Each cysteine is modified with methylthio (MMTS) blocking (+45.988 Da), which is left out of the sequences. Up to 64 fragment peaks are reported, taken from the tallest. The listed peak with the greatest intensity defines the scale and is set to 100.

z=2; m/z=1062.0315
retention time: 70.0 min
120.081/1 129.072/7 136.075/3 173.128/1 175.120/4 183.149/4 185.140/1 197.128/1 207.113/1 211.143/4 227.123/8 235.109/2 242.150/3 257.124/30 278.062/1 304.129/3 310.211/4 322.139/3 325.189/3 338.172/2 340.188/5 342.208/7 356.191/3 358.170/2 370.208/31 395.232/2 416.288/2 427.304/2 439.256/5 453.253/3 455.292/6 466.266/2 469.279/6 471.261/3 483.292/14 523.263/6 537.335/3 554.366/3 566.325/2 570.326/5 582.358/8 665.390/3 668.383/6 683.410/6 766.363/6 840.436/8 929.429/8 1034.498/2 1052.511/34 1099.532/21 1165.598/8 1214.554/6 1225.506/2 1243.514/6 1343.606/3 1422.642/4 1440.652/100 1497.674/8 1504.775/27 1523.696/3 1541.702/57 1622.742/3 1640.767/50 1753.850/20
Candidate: GAQIIVTPEDGIYGWSFNR
Confidence: almost certain, 99%
Calculated monoisotopic mass: 2122.0484 Da
Bonds covered: 12 of 18
Order taken from the database: G1-Q3, G11-I12, G14-W15, S16-N18
Ion assignments:
- 120.081: imm. F
- 136.075: imm. Y
- 175.120: y1
- 207.113: int. SF-CO
- 235.109: int. SF
- 242.150: int. QI
- 257.124: b3
- 370.208: b4
- 466.266: b5-NH3
- 483.292: b5
- 523.263: y4
- 554.366: a6
- 582.358: b6
- 683.410: b7
- 766.363: y6
- 929.429: y7
- 1099.532: y9
- 1214.554: y10
- 1343.606: y11
- 1422.642: y12-H2O
- 1440.652: y12
- 1523.696: y13-H2O
- 1541.702: y13
- 1622.742: y14-H2O
- 1640.767: y14
- 1753.850: y15

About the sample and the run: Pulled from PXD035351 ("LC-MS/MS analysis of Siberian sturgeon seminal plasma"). The sample was obtained from Acipenser baerii. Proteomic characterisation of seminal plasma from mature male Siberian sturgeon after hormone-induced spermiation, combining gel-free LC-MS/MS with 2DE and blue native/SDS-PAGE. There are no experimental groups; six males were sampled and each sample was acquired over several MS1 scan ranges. Digestion enzyme: trypsin. The data come from Orbitrap Exploris 480.